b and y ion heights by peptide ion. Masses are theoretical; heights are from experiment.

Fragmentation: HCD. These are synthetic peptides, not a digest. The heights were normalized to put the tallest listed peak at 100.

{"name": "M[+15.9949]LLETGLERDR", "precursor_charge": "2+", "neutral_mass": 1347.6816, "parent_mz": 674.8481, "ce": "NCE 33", "peaks": {"175.119": [100, "y1"],"261.127": [31, "b2"],"373.201": [8, "y6++"],"374.211": [23, "b3"],"423.725": [54, "y7++"],"446.247": [8, "y3"],"544.788": [23, "y9++"],"601.330": [15, "y10++"],"846.443": [15, "y7"],"975.485": [8, "y8"],"1088.569": [8, "y9"],"1174.577": [23, "b10"]}}

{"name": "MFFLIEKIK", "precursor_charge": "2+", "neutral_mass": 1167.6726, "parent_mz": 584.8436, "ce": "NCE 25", "peaks": {"147.113": [11, "y1"],"260.197": [5, "y2"],"279.116": [64, "b2"],"388.292": [11, "y3"],"426.185": [35, "b3"],"445.789": [34, "y7++"],"517.334": [20, "y4"],"519.323": [26, "y8++"],"539.269": [13, "b4"],"630.419": [43, "y5"],"652.353": [5, "b5"],"743.503": [42, "y6"],"781.395": [5, "b6"],"890.571": [100, "y7"],"909.490": [3, "b7"],"1022.574": [11, "b8"],"1037.639": [21, "y8"]}}

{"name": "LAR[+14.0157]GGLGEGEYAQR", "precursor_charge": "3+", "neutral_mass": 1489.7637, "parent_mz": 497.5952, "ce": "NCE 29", "peaks": {"175.119": [12, "y1"],"269.143": [12, "y4++"],"303.178": [17, "y2"],"355.245": [3, "b3"],"362.175": [2, "y6++"],"374.215": [57, "y3"],"384.722": [7, "b8++"],"413.233": [8, "b9++"],"469.288": [9, "b5"],"477.754": [4, "b10++"],"537.278": [100, "y4"],"582.372": [27, "b6"],"639.394": [36, "b7"],"653.829": [1, "y12++"],"666.321": [18, "y5"],"689.347": [4, "y13++"],"723.342": [52, "y6"],"768.436": [35, "b8"],"825.458": [24, "b9"],"852.385": [3, "y7"],"909.406": [4, "y8"],"954.500": [23, "b10"]}}